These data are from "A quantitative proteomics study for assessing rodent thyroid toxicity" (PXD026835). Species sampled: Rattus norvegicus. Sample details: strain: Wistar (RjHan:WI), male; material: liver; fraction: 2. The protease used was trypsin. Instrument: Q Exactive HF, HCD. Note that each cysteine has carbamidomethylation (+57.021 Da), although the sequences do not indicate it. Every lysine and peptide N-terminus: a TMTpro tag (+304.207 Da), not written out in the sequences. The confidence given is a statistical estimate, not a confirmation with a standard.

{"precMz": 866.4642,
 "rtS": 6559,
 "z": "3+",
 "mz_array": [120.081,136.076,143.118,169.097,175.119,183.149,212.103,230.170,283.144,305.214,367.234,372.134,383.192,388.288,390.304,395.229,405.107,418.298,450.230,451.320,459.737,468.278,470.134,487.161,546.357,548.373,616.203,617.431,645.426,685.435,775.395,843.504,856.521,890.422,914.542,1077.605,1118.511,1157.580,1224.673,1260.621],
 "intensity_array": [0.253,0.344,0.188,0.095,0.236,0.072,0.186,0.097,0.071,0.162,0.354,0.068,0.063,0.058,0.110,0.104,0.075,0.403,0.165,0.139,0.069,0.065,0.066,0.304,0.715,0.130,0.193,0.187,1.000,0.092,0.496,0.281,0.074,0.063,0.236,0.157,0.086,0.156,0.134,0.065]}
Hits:
- IQVPNCDEIFYAGTGNLLLR: 99%
Mods: only the fixed ones | Formula: C110[13C]7H186N28[15N]2O34S | Theoretical neutral mass: 2596.3644 Da | Bond coverage: 11 of 19 | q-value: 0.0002 | From protein: Coatomer subunit alpha (Copa, G3V6T1) | Location: 451-470 | Species: Rattus norvegicus | Observed mass: 2596.371 Da
Annotation: 120.08 Imm-F; 136.08 Imm-Y; 175.12 y1; 212.10 internal PN; 305.21 whole tag; 372.13 internal PNC; 390.30 a1; 405.11 internal CDE; 418.30 b1; 487.16 internal PNCD; 546.36 b2; 616.20 internal PNCDE; 617.43 a3; 645.43 b3; 685.44 y6; 843.50 y8; 856.52 b5; 914.54 y9; 1077.61 y10; 1224.67 y11; 1260.62 b8